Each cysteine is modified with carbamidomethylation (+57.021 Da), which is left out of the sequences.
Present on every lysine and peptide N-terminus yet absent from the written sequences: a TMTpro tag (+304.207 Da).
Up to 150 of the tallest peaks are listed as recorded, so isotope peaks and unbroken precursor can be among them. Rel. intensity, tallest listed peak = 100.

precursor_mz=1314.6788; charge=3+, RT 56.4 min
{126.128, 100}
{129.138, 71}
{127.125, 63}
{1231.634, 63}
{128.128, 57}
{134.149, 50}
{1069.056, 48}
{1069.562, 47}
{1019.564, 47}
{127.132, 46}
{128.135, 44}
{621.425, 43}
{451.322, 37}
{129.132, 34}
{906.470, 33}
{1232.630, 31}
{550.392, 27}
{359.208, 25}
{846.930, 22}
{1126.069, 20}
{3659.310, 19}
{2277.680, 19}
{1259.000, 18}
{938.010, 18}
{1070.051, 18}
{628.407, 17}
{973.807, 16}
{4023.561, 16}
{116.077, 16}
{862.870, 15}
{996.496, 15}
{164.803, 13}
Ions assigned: 359.208 = y3 +PSR | 906.470 = y8 | 1019.564 = y9 +L | 1231.634 = y11 +PD | 846.930 = y15++ | 1069.056 = b13++ | 938.010 = b11-H2O++ | 126.128 = tag reporter | 127.125 = tag reporter | 127.132 = tag reporter | 128.128 = tag reporter | 128.135 = tag reporter | 129.132 = tag reporter | 129.138 = tag reporter | 134.149 = tag reporter | 1069.562 = b13++ isotope | 1232.630 = y11 isotope
Best candidate: VEKEENPEESIEDIYANIPDLPSSYIPSR
Posterior probability: 0.60
Measured neutral mass: 3941.015 Da

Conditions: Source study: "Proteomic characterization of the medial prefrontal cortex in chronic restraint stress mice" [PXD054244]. This one is from Mus musculus. The sample: material: medial prefrontal cortex. Digestion enzyme: trypsin. The spectra were recorded on Orbitrap Fusion Lumos.